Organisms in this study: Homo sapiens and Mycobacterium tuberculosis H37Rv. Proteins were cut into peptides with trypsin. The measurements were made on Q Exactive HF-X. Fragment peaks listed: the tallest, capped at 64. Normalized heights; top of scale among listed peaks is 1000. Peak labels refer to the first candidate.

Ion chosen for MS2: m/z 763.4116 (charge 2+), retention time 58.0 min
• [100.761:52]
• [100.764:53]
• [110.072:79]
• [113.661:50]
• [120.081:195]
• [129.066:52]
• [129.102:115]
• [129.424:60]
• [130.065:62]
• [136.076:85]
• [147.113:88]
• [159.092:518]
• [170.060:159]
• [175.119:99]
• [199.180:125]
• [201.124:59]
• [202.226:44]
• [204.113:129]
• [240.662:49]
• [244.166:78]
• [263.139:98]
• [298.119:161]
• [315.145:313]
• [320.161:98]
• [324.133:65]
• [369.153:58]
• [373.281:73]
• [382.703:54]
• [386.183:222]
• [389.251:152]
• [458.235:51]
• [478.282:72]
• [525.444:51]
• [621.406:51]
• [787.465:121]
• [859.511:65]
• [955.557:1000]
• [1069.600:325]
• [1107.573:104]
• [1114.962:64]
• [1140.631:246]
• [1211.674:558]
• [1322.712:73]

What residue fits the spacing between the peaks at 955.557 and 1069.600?
The spacing comes out at 114.043. That corresponds to asparagine (N), residue mass 114.043.

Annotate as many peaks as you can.
ion	m/z
y1	175.119
y3	389.251
y7	787.465
y9	955.557
y9 2+	478.282
y10	1069.600
y11	1140.631
y12	1211.674
b2	315.145
b3	386.183
y13-NH3	1322.712
b2-NH3	298.119
b3-NH3	369.153
int(AG)	129.066
imm W	159.092

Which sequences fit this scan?
1. WQAANPAGLIDITR - 99%

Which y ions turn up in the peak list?
y1, y3, y7, y9, y10, y11 and y12.

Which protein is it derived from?
Possible lipoprotein LprC (lprC, O86337, Mycobacterium tuberculosis), residues 84 to 97.